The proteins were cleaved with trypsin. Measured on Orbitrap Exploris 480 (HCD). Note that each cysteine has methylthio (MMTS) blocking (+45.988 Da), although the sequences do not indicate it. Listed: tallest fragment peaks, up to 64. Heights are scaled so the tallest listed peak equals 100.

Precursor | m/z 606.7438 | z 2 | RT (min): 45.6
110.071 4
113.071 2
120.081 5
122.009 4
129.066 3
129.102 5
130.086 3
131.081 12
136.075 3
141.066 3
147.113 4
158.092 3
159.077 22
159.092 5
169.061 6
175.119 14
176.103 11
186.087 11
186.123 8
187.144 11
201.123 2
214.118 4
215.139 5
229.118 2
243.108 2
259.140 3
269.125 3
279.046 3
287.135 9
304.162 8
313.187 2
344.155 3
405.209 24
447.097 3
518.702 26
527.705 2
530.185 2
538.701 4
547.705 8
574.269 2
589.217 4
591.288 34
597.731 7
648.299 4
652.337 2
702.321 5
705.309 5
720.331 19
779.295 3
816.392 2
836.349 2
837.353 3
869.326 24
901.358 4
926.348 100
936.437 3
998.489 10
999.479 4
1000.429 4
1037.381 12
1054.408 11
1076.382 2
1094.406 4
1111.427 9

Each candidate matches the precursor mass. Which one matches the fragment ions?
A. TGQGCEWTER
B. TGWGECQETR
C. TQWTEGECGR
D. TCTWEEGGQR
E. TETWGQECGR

Chosen: A (TGQGCEWTER). Matched b and y fragment ions: 13 for A, 6 for B, 2 for C, 2 for D and 2 for E.

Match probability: 0.99
Fragment ions: a2 at 131.08, b2-H2O at 141.07, y1-NH3 at 158.09, b2 at 159.08, immonium W at 159.09, y1 at 175.12, GQ internal at 186.09, GQG internal at 243.11, a3 at 259.14, b3-H2O at 269.13, CE internal at 279.05, b3 at 287.14, y2 at 304.16, b4 at 344.16, y3 at 405.21, y8-H2O 2+ at 518.70, y8 2+ at 527.71, y9-NH3 2+ at 547.71, y4 at 591.29, p-H2O 2+ at 597.73, y5-H2O at 702.32, y5 at 720.33, y6 at 869.33, y7 at 926.35, y8-NH3 at 1037.38, y8 at 1054.41, y9-NH3 at 1094.41, y9 at 1111.43